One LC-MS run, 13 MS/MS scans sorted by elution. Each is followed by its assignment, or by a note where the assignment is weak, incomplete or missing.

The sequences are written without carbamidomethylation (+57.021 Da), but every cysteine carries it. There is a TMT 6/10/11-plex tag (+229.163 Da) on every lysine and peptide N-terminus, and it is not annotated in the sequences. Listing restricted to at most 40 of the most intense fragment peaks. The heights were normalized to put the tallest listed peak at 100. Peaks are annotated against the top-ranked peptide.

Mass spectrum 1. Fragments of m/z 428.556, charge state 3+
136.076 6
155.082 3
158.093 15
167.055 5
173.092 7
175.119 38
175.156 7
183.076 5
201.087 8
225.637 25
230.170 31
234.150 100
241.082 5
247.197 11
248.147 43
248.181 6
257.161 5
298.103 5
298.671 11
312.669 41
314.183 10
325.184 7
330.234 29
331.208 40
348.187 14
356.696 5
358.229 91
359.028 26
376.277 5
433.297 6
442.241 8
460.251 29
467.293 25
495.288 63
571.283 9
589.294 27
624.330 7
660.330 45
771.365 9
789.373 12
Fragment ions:
  175.12 y1
  331.21 y3
  460.25 y4
  589.29 y5
  660.33 y6
  789.37 y7
  358.23 b1
  495.29 b2
  248.15 b2++
  624.33 b3
  312.67 b3++
  348.19 b4++
  158.09 y1-NH3
  257.16 y2-NH3
  314.18 y3-NH3
  442.24 y4-H2O
  571.28 y5-H2O
  771.37 y7-H2O
  330.23 a1
  467.29 a2
  173.09 internal EA-CO
  183.08 internal EA-H2O
  201.09 internal EA
  230.17 whole tag
Best hit: QHEAEEGVR (99%)
Modifications: only the fixed ones | Chemical formula: C50[13C]4H87N16[15N]O19 | Monoisotopic mass: 1282.6469 Da | Bond coverage: 7 of 8 | Protein: Plectin (PLEC, Q15149) | Order not fixed by the main ion series: G7-V8

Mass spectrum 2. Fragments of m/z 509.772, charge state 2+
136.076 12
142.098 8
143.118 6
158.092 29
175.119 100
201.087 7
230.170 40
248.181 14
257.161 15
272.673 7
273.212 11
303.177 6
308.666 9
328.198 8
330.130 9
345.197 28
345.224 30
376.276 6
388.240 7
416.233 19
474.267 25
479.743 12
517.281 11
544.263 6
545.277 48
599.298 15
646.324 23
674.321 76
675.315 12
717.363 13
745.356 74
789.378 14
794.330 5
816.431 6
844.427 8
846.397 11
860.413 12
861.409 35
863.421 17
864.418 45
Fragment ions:
  175.12 y1
  345.22 y3
  474.27 y4
  345.20 b1
  416.23 b2
  545.28 b3
  674.32 b4
  745.36 b5
  844.43 b6
  158.09 y1-NH3
  257.16 y2-NH3
  328.20 y3-NH3
  388.24 a2
  517.28 a3
  646.32 a4
  717.36 a5
  816.43 a6
  201.09 internal AE
  330.13 internal AEE
  230.17 whole tag
Best hit: DAEEAVR (99%)
Modifications: only the fixed ones | Chemical formula: C39[13C]4H72N11[15N]O16 | Monoisotopic mass: 1017.5294 Da | Bond coverage: 6 of 6 | Protein: Propionyl-CoA carboxylase alpha chain, mitochondrial (PCCA, P05165) | Order not fixed by the main ion series: none

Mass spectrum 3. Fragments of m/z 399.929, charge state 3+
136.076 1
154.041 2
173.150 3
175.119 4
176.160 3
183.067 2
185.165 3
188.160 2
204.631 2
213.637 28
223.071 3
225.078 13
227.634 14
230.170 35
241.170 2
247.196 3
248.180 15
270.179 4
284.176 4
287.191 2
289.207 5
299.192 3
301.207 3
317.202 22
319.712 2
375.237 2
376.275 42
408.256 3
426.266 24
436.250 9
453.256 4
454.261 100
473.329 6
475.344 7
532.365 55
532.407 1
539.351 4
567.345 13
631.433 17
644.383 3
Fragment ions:
  376.28 y1
  475.34 y2
  532.37 y3
  631.43 y4
  317.20 b1
  454.26 b2
  227.63 b2++
  567.35 b3
  284.18 b3++
  436.25 b2-H2O
  289.21 a1
  426.27 a2
  539.35 a3
  270.18 internal LVG
  230.17 whole tag
Best hit: SHLVGVK (85%); or none of these (15%)
Modifications: only the fixed ones | Chemical formula: C49[13C]8H98N12[15N]2O13 | Monoisotopic mass: 1196.7647 Da | Bond coverage: 6 of 6 | Order not fixed by the main ion series: none

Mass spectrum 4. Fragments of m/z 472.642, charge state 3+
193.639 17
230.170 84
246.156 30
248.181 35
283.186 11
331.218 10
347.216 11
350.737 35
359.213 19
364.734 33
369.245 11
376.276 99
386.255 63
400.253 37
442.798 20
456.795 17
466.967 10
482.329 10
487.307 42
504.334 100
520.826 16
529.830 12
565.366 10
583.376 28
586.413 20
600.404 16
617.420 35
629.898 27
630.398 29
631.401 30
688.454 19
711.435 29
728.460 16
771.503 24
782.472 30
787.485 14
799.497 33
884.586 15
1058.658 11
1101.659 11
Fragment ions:
  376.28 y1
  504.33 y2
  617.42 y3
  688.45 y4
  193.64 b1++
  600.40 b3
  728.46 b4
  364.73 b4++
  799.50 b5
  400.25 b5++
  456.80 b6++
  520.83 b7++
  487.31 y2-NH3
  482.33 b2-NH3
  583.38 b3-NH3
  711.44 b4-NH3
  782.47 b5-NH3
  771.50 a5
  466.97 precursor-NH3+++
  230.17 whole tag
Best hit: RLTQAIQK (99%)
Modifications: only the fixed ones | Chemical formula: C57[13C]8H116N16[15N]2O16 | Monoisotopic mass: 1414.9026 Da | Bond coverage: 6 of 7 | Protein: Small ribosomal subunit protein mS40 (MRPS18B, Q9Y676) | Order not fixed by the main ion series: L2-T3

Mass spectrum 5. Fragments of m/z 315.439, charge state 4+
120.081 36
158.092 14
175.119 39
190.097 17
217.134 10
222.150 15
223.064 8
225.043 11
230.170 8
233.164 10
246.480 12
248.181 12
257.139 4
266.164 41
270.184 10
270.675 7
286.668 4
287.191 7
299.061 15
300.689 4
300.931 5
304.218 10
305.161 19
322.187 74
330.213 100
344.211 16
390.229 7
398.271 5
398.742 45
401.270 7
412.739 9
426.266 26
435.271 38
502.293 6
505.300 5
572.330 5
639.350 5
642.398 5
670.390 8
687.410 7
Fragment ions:
  175.12 y1
  322.19 y2
  435.27 y3
  572.33 y4
  286.67 y4++
  287.19 b1
  222.15 b2++
  270.68 b3++
  687.41 b4
  344.21 b4++
  412.74 b5++
  158.09 y1-NH3
  305.16 y2-NH3
  426.27 b2-NH3
  670.39 b4-NH3
  120.08 Imm-F
  230.17 whole tag
Best hit: GRPFHLFR (99%)
Modifications: only the fixed ones | Chemical formula: C57[13C]4H92N17[15N]O11 | Monoisotopic mass: 1257.7297 Da | Bond coverage: 7 of 7 | Protein: TBC1 domain family member 23 (TBC1D23, Q9NUY8) | Order not fixed by the main ion series: none

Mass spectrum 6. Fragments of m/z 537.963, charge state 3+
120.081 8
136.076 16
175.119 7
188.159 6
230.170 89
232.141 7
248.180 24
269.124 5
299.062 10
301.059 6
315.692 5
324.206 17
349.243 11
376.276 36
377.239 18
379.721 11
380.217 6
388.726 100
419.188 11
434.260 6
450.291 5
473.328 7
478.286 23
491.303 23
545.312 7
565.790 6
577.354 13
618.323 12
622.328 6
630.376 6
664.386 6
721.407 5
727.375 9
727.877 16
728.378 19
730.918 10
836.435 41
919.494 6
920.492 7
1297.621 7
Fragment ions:
  376.28 y1
  491.30 y2
  324.21 y3++
  388.73 y4++
  618.32 y9++
  377.24 b1
  478.29 b2
  577.35 b3
  664.39 b4
  721.41 b5
  836.44 b6
  630.38 y3-NH3
  315.69 y3-NH3++
  379.72 y4-H2O++
  380.22 y4-NH3++
  349.24 a1
  450.29 a2
  120.08 Imm-F
  230.17 whole tag
Best hit: FTVSGDERDK (99%)
Modifications: only the fixed ones | Chemical formula: C64[13C]8H116N16[15N]2O23 | Monoisotopic mass: 1610.8670 Da | Bond coverage: 9 of 9 | Protein: N-acylethanolamine-hydrolyzing acid amidase (NAAA, Q02083) | Order not fixed by the main ion series: none

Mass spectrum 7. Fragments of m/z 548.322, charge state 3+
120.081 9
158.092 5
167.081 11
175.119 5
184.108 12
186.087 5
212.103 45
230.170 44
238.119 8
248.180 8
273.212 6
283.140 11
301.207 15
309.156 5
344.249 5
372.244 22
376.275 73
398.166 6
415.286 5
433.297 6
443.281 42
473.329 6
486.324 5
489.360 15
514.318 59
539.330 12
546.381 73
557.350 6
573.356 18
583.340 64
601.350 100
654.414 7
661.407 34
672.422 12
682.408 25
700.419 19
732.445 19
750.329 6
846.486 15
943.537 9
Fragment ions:
  376.28 y1
  489.36 y2
  546.38 y3
  661.41 y4
  732.45 y5
  846.49 y6
  943.54 y7
  301.21 b1
  372.24 b2
  443.28 b3
  514.32 b4
  601.35 b5
  700.42 b6
  583.34 b5-H2O
  682.41 b6-H2O
  273.21 a1
  344.25 a2
  415.29 a3
  486.32 a4
  573.36 a5
  672.42 a6
  158.09 internal NA-CO
  184.11 internal PN-CO
  186.09 internal NA
  212.10 internal PN
  283.14 internal PNA
  398.17 internal PNAD
  230.17 whole tag
Best hit: AAAASVPNADGLK (99%)
Modifications: only the fixed ones | Chemical formula: C66[13C]8H125N17[15N]2O22 | Monoisotopic mass: 1641.9456 Da | Bond coverage: 12 of 12 | Protein: SH3 and PX domain-containing protein 2B (SH3PXD2B, A1X283) | Order not fixed by the main ion series: none

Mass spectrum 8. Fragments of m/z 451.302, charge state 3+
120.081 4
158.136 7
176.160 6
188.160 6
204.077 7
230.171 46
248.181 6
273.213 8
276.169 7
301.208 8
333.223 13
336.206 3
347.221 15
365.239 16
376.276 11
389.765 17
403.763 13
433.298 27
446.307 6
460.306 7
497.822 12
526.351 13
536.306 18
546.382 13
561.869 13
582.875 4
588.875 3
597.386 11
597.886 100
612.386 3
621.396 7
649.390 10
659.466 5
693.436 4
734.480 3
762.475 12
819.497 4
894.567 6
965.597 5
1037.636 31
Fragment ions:
  376.28 y1
  433.30 y2
  546.38 y3
  659.47 y4
  693.44 b4
  347.22 b4++
  403.76 b5++
  460.31 b6++
  230.17 whole tag
Best hit: LRHGLLGK (55%); or LRHLGLGK (20%); or none of these (25%)

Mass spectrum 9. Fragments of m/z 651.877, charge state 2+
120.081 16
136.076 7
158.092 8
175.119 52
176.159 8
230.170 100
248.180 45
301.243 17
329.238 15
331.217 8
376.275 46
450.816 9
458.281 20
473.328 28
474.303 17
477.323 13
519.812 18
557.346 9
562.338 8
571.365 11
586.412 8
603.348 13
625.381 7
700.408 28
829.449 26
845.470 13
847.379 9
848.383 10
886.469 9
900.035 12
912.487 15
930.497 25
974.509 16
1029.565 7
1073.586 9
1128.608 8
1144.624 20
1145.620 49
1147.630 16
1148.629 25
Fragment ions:
  175.12 y1
  474.30 y4
  603.35 y5
  845.47 y7
  974.51 y8
  329.24 b1
  458.28 b2
  571.37 b3
  700.41 b4
  829.45 b5
  930.50 b6
  1029.57 b7
  158.09 y1-NH3
  912.49 b6-H2O
  301.24 a1
  230.17 whole tag
Best hit: VELEETVVR (99%)
Modifications: only the fixed ones | Chemical formula: C54[13C]4H100N13[15N]O19 | Monoisotopic mass: 1301.7394 Da | Bond coverage: 8 of 8 | Protein: Voltage-gated chloride channel TMC4 (TMC4, Q7Z404) | Order not fixed by the main ion series: none

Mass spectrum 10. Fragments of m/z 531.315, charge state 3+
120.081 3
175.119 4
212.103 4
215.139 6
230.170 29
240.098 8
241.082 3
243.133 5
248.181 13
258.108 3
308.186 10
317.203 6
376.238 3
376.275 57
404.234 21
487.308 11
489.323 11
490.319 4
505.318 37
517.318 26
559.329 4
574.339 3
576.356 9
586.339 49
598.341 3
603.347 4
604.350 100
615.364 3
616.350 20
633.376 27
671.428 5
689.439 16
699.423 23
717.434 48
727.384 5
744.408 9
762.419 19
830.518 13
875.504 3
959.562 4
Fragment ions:
  376.28 y1
  505.32 y2
  633.38 y3
  762.42 y4
  875.50 y5
  317.20 b1
  404.23 b2
  517.32 b3
  604.35 b4
  717.43 b5
  830.52 b6
  959.56 b7
  487.31 y2-H2O
  615.36 y3-H2O
  616.35 y3-NH3
  308.19 y3-H2O++
  744.41 y4-H2O
  586.34 b4-H2O
  699.42 b5-H2O
  376.24 a2
  489.32 a3
  576.36 a4
  689.44 a5
  215.14 internal LE-CO
  240.10 internal EQ-H2O
  243.13 internal LE
  258.11 internal EQ
  230.17 whole tag
Best hit: SSISILEQEK (99%)
Modifications: only the fixed ones | Chemical formula: C64[13C]8H124N14[15N]2O23 | Monoisotopic mass: 1590.9234 Da | Bond coverage: 9 of 9 | Protein: Alpha-L-iduronidase (IDUA, P35475) | Order not fixed by the main ion series: none

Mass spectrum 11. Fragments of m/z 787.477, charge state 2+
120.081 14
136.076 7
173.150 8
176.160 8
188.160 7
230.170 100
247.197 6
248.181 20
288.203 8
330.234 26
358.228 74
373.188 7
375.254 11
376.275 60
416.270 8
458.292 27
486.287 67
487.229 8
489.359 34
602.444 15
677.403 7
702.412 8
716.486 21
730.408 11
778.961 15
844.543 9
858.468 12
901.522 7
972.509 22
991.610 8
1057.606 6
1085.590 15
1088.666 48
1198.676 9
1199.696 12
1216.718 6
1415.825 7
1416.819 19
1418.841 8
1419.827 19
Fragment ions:
  376.28 y1
  489.36 y2
  602.44 y3
  716.49 y4
  844.54 y5
  991.61 y6
  1088.67 y7
  1216.72 y8
  358.23 b1
  486.29 b2
  730.41 b4
  858.47 b5
  972.51 b6
  1085.59 b7
  1198.68 b8
  1199.70 y8-NH3
  330.23 a1
  458.29 a2
  702.41 a4
  778.96 precursor-NH3++
  373.19 internal QPF
  487.23 internal PFQN
  120.08 Imm-F
  230.17 whole tag
Best hit: QQPFQNLLK (99%)
Modifications: only the fixed ones | Chemical formula: C67[13C]8H122N16[15N]2O18 | Monoisotopic mass: 1572.9394 Da | Bond coverage: 8 of 8 | Protein: Regulator of nonsense transcripts 2 (UPF2, Q9HAU5) | Order not fixed by the main ion series: none

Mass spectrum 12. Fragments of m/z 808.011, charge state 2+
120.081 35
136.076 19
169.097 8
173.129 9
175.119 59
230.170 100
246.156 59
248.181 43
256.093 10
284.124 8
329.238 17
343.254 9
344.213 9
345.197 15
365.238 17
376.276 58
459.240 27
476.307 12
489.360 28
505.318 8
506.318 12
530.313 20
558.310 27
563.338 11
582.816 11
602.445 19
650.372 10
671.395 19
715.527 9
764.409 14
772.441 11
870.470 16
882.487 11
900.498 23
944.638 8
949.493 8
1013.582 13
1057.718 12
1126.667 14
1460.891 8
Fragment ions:
  376.28 y1
  489.36 y2
  602.45 y3
  715.53 y4
  944.64 y6
  1057.72 y7
  345.20 b1
  459.24 b2
  558.31 b3
  671.40 b4
  772.44 b5
  900.50 b6
  1013.58 b7
  1126.67 b8
  882.49 b6-H2O
  530.31 a3
  230.17 whole tag
Best hit: DNVLTQIILK (99%)
Modifications: only the fixed ones | Chemical formula: C68[13C]8H133N15[15N]2O20 | Monoisotopic mass: 1614.0122 Da | Bond coverage: 9 of 9 | Protein: Kynurenine formamidase (AFMID, Q63HM1) | Order not fixed by the main ion series: none

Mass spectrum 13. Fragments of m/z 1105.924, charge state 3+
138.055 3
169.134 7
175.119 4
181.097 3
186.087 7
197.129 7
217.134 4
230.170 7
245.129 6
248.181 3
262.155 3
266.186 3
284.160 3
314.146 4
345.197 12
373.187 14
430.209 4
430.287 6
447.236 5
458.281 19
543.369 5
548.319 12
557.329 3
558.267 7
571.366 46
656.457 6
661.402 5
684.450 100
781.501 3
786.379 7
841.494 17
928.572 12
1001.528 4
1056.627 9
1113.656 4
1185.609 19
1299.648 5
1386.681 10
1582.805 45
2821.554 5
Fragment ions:
  175.12 y1
  548.32 y4
  661.40 y5
  345.20 b1
  458.28 b2
  571.37 b3
  684.45 b4
  781.50 b5
  928.57 b6
  1056.63 b7
  1113.66 b8
  841.49 y7-CH4SO
  1001.53 y8-CH4SO
  1185.61 y10-CH4SO
  1299.65 y11-CH4SO
  1386.68 y12-CH4SO
  1582.81 y14-CH4SO
  430.29 a2
  543.37 a3
  656.46 a4
  169.13 internal PV-CO
  186.09 internal QG
  197.13 internal PV
  217.13 internal PF-CO
  245.13 internal PF
  284.16 internal PVS
  314.15 internal QGQ
  373.19 internal PFQ
  430.21 internal PFQG
  558.27 internal PFQGQ
  230.17 whole tag
Best hit: DILLPFQGQLDSIPVSNPSCPM(ox)IPLYR (90%)
Modifications: oxidation on M22 | Chemical formula: C147[13C]4H240N35[15N]O43S2 | Monoisotopic mass: 3314.7246 Da | Bond coverage: 11 of 26 | Protein: Carboxypeptidase M (CPM, P14384) | Order not fixed by the main ion series: Q9-M22, P24-Y26

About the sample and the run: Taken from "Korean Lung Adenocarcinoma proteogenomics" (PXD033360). Sample source (organism): Homo sapiens. Sample details: material: lung tissue; clinical group: never-smoker lung adenocarcinoma without EGFR or ALK alteration; extract: tryptic peptides, high-pH reversed-phase fraction, global proteome; fraction: 18. Proteolytic enzyme: trypsin. Data were collected with HCD fragmentation on Q Exactive.